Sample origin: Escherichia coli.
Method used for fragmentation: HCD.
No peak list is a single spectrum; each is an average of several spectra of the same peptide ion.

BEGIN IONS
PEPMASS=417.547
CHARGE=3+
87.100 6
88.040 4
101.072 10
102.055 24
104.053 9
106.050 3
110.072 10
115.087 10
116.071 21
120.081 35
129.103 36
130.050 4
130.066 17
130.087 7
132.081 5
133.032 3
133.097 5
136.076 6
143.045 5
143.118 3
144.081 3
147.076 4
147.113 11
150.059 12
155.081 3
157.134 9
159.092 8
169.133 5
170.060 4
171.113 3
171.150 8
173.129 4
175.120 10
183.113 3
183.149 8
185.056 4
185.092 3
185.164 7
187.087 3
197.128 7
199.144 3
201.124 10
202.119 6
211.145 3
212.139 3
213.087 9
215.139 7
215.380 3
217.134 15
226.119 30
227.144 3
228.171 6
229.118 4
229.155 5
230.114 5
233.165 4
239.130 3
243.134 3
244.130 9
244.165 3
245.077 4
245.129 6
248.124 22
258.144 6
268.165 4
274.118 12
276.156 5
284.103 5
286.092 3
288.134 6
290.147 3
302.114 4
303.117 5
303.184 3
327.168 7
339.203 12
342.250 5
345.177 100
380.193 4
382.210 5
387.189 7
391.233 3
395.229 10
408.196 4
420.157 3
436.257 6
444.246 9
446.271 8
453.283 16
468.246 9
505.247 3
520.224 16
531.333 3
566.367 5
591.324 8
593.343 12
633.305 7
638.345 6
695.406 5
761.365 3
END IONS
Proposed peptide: FSALAGAIDEEK (0.90)
Chemical formula: C55H87N13O20 | Monoisotopic mass: 1249.6190 Da | Residues the ladder does not order: F1-A5, G6-A7, D9-E10
Identified fragments: 88.040 is imm(D), 102.055 is imm(E), 120.081 is imm(F), 129.103 is y1-H2O, 130.066 is y2-NH3++, 130.087 is y1-NH3, 147.113 is y1, 258.144 is y2-H2O, 276.156 is y2, 288.134 is b3-H2O, 387.189 is y3-H2O, 408.196 is y8-NH3++, 520.224 is y4, 633.305 is y5, 761.365 is y7